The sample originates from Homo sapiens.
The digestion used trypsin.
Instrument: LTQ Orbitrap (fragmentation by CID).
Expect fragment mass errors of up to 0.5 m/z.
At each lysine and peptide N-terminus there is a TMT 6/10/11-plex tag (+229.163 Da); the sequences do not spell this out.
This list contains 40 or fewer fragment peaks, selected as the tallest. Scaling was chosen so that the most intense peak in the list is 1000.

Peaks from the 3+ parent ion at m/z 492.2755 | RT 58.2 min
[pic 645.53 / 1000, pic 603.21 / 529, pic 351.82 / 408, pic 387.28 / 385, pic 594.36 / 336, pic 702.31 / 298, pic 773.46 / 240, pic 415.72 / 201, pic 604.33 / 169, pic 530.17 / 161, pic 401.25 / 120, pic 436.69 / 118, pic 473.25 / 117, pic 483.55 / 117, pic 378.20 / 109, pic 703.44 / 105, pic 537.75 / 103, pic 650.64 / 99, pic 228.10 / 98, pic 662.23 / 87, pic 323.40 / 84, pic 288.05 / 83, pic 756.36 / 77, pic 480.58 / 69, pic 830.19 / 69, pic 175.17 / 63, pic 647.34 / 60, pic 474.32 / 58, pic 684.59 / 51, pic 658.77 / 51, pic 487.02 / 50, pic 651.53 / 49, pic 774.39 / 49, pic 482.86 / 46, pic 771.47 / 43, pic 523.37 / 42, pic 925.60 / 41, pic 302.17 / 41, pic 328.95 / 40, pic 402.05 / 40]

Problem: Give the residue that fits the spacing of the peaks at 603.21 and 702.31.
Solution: Peak-to-peak difference 99.10; matches valine (V), residue mass 99.07.

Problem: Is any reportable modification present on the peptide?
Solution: Nope.

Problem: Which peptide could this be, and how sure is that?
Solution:
* MIEVQDELLR | very high, 99%

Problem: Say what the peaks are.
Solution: 175.17 is y1; 288.05 is y2; 401.25 is y3; 530.17 is y4; 645.53 is y5; 323.40 is y5++; 773.46 is y6; 387.28 is y6++; 436.69 is y7++; 603.21 is b3; 702.31 is b4; 351.82 is b4++; 830.19 is b5; 415.72 is b5++; 473.25 is b6++; 537.75 is b7++; 594.36 is b8++; 650.64 is b9++; 756.36 is y6-NH3; 378.20 is y6-H2O++; 604.33 is b3 isotope; 703.44 is b4 isotope; 774.39 is y6 isotope

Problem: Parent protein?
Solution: Centromere protein U (CENPU, Q71F23), residues 320 to 329.